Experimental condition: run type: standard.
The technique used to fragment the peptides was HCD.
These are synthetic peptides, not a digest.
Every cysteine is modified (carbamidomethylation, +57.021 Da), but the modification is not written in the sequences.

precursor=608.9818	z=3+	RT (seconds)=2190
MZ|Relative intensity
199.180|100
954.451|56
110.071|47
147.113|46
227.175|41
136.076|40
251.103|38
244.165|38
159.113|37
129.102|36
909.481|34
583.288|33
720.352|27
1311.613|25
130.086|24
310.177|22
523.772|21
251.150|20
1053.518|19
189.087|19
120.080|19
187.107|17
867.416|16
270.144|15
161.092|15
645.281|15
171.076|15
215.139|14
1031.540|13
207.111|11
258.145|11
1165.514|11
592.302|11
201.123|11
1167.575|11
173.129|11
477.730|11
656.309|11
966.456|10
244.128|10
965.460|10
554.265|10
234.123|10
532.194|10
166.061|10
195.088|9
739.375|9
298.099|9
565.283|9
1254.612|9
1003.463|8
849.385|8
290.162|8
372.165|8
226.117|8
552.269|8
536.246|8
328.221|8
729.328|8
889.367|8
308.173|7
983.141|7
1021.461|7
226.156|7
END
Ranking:
- ILTSVGSNVSFHCIYK (near certain, 99%)
PTMs: only the fixed ones | Chemical formula: C82H129N21O24S | Intensity explained: 65% | Cleavages seen: 12 of 15 | Observed mass: 1823.924 Da | Order taken from the database: S4-V5, C13-I14
Matched peaks: immonium H (110.071), immonium F (120.080), y1-H2O (129.102), y1-NH3 (130.086), immonium Y (136.076), y1 (147.113), int SV-CO (159.113), int TS-CO (161.092), int TS-H2O (171.076), int SV (187.107), int TS (189.087), a2 (199.180), int LT (215.139), int SVG-H2O (226.117), b2 (227.175), int SVG (244.128), int HC (298.099), y2 (310.177), b3 (328.221), int SFH (372.165), y7(2+) (477.730), int SFHC (532.194), y4-H2O (565.283), y4 (583.288), y11(2+) (656.309), y5 (720.352), y6 (867.416), y7 (954.451), y8 (1053.518), y9 (1167.575), y10 (1254.612), y11 (1311.613)